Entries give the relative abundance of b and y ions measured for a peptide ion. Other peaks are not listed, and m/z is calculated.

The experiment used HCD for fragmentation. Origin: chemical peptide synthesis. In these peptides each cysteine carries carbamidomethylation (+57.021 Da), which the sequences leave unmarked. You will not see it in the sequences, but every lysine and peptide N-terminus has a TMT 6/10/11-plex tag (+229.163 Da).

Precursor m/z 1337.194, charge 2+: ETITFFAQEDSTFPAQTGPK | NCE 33
m/z: 927.5461; relInt: 1.00; ion: y7 | m/z: 530.3500; relInt: 0.53; ion: y3 | m/z: 631.3976; relInt: 0.42; ion: y4 | m/z: 674.3922; relInt: 0.39; ion: b4 | m/z: 968.5291; relInt: 0.39; ion: b6 | m/z: 473.3285; relInt: 0.38; ion: y2 | m/z: 821.4606; relInt: 0.36; ion: b5 | m/z: 573.3445; relInt: 0.34; ion: b3
m/z: 460.2605; relInt: 0.27; ion: b2 | m/z: 1039.5662; relInt: 0.27; ion: b7 | m/z: 1262.6942; relInt: 0.27; ion: y10 | m/z: 1411.6943; relInt: 0.23; ion: b10 | m/z: 1074.6145; relInt: 0.21; ion: y8 | m/z: 359.2128; relInt: 0.19; ion: b1 | m/z: 759.4562; relInt: 0.17; ion: y5 | m/z: 1167.6248; relInt: 0.14; ion: b8
m/z: 1296.6674; relInt: 0.12; ion: b9 | m/z: 1377.7212; relInt: 0.10; ion: y11 | m/z: 376.2757; relInt: 0.08; ion: y1 | m/z: 1175.6622; relInt: 0.08; ion: y9 | m/z: 1506.7638; relInt: 0.06; ion: y12 | m/z: 1705.8595; relInt: 0.06; ion: y14 | m/z: 1746.8424; relInt: 0.06; ion: b13 | m/z: 830.4933; relInt: 0.05; ion: y6
m/z: 1498.7263; relInt: 0.05; ion: b11 | m/z: 1599.7739; relInt: 0.05; ion: b12 | m/z: 1634.8224; relInt: 0.05; ion: y13 | m/z: 1852.9279; relInt: 0.03; ion: y15

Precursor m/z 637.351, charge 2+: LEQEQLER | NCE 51
m/z: 175.1190; relInt: 1.00; ion: y1 | m/z: 472.2969; relInt: 0.78; ion: b2 | m/z: 343.2543; relInt: 0.58; ion: b1 | m/z: 600.3555; relInt: 0.41; ion: b3 | m/z: 729.3980; relInt: 0.19; ion: b4 | m/z: 304.1616; relInt: 0.11; ion: y2 | m/z: 545.3042; relInt: 0.08; ion: y4 | m/z: 417.2456; relInt: 0.06; ion: y3
m/z: 802.4053; relInt: 0.03; ion: y6 | m/z: 857.4566; relInt: 0.03; ion: b5 | m/z: 674.3468; relInt: 0.02; ion: y5 | m/z: 931.4479; relInt: 0.01; ion: y7

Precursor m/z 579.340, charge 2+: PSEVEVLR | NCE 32
m/z: 771.4086; relInt: 1.00; ion: b5 | m/z: 175.1190; relInt: 0.79; ion: y1 | m/z: 870.4770; relInt: 0.69; ion: b6 | m/z: 983.5611; relInt: 0.52; ion: b7 | m/z: 387.2714; relInt: 0.31; ion: y3 | m/z: 543.2976; relInt: 0.28; ion: b3 | m/z: 615.3824; relInt: 0.21; ion: y5 | m/z: 642.3660; relInt: 0.21; ion: b4
m/z: 744.4250; relInt: 0.10; ion: y6 | m/z: 831.4570; relInt: 0.10; ion: y7 | m/z: 516.3140; relInt: 0.07; ion: y4 | m/z: 288.2030; relInt: 0.03; ion: y2 | m/z: 414.2550; relInt: 0.03; ion: b2

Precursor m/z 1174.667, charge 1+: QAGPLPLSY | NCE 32
m/z: 696.4242; relInt: 1.00; ion: b5 | m/z: 486.2874; relInt: 0.37; ion: b3 | m/z: 358.2288; relInt: 0.34; ion: b1 | m/z: 429.2659; relInt: 0.34; ion: b2 | m/z: 479.2500; relInt: 0.26; ion: y4 | m/z: 906.5610; relInt: 0.24; ion: b7 | m/z: 583.3401; relInt: 0.18; ion: b4 | m/z: 993.5930; relInt: 0.14; ion: b8
m/z: 793.4769; relInt: 0.05; ion: b6 | m/z: 817.4454; relInt: 0.04; ion: y8 | m/z: 269.1132; relInt: 0.03; ion: y2 | m/z: 689.3868; relInt: 0.03; ion: y6 | m/z: 746.4083; relInt: 0.03; ion: y7 | m/z: 592.3341; relInt: 0.01; ion: y5

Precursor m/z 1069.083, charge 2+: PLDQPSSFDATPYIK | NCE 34
m/z: 555.3340; relInt: 1.00; ion: b3 | m/z: 749.4759; relInt: 0.51; ion: y4 | m/z: 376.2757; relInt: 0.44; ion: y1 | m/z: 683.3926; relInt: 0.36; ion: b4 | m/z: 489.3598; relInt: 0.15; ion: y2 | m/z: 921.5607; relInt: 0.15; ion: y6 | m/z: 440.3070; relInt: 0.13; ion: b2 | m/z: 1216.6047; relInt: 0.09; ion: b9
m/z: 850.5236; relInt: 0.07; ion: y5 | m/z: 1388.6896; relInt: 0.06; ion: b11 | m/z: 1454.7728; relInt: 0.05; ion: y11 | m/z: 867.4774; relInt: 0.04; ion: b6 | m/z: 954.5094; relInt: 0.03; ion: b7 | m/z: 1036.5876; relInt: 0.03; ion: y7 | m/z: 1287.6418; relInt: 0.03; ion: b10 | m/z: 652.4232; relInt: 0.02; ion: y3
m/z: 780.4453; relInt: 0.02; ion: b5 | m/z: 1101.5778; relInt: 0.02; ion: b8 | m/z: 1183.6560; relInt: 0.02; ion: y8 | m/z: 1582.8314; relInt: 0.02; ion: y12 | m/z: 1270.6881; relInt: 0.01; ion: y9 | m/z: 1357.7201; relInt: 0.01; ion: y10

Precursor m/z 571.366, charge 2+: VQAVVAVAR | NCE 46
m/z: 528.3343; relInt: 1.00; ion: b3 | m/z: 627.4027; relInt: 0.99; ion: b4 | m/z: 175.1190; relInt: 0.91; ion: y1 | m/z: 726.4711; relInt: 0.50; ion: b5 | m/z: 457.2972; relInt: 0.48; ion: b2 | m/z: 329.2386; relInt: 0.39; ion: b1 | m/z: 797.5082; relInt: 0.24; ion: b6 | m/z: 813.4941; relInt: 0.19; ion: y8
m/z: 246.1561; relInt: 0.15; ion: y2 | m/z: 416.2616; relInt: 0.14; ion: y4 | m/z: 515.3300; relInt: 0.11; ion: y5 | m/z: 685.4355; relInt: 0.11; ion: y7 | m/z: 345.2245; relInt: 0.09; ion: y3 | m/z: 614.3984; relInt: 0.08; ion: y6 | m/z: 343.2214; relInt: 0.04; ion: y7^2 | m/z: 896.5767; relInt: 0.02; ion: b7

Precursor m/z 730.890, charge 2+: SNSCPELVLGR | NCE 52
m/z: 175.1190; relInt: 1.00; ion: y1 | m/z: 678.3079; relInt: 0.82; ion: b4 | m/z: 431.2452; relInt: 0.72; ion: b2 | m/z: 518.2772; relInt: 0.68; ion: b3 | m/z: 317.2022; relInt: 0.52; ion: b1 | m/z: 232.1404; relInt: 0.29; ion: y2 | m/z: 904.4032; relInt: 0.28; ion: b6 | m/z: 345.2245; relInt: 0.22; ion: y3
m/z: 557.3770; relInt: 0.18; ion: y5 | m/z: 444.2929; relInt: 0.14; ion: y4 | m/z: 783.4723; relInt: 0.05; ion: y7 | m/z: 775.3606; relInt: 0.04; ion: b5

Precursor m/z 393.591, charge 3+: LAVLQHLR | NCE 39
m/z: 414.2914; relInt: 1.00; ion: b2 | m/z: 513.3598; relInt: 0.51; ion: b3 | m/z: 343.2543; relInt: 0.35; ion: b1 | m/z: 175.1190; relInt: 0.26; ion: y1 | m/z: 425.2619; relInt: 0.26; ion: y3 | m/z: 288.2030; relInt: 0.17; ion: y2 | m/z: 553.3205; relInt: 0.16; ion: y4 | m/z: 213.1346; relInt: 0.08; ion: y3^2
m/z: 626.4438; relInt: 0.06; ion: b4 | m/z: 666.4045; relInt: 0.06; ion: y5 | m/z: 754.5024; relInt: 0.01; ion: b5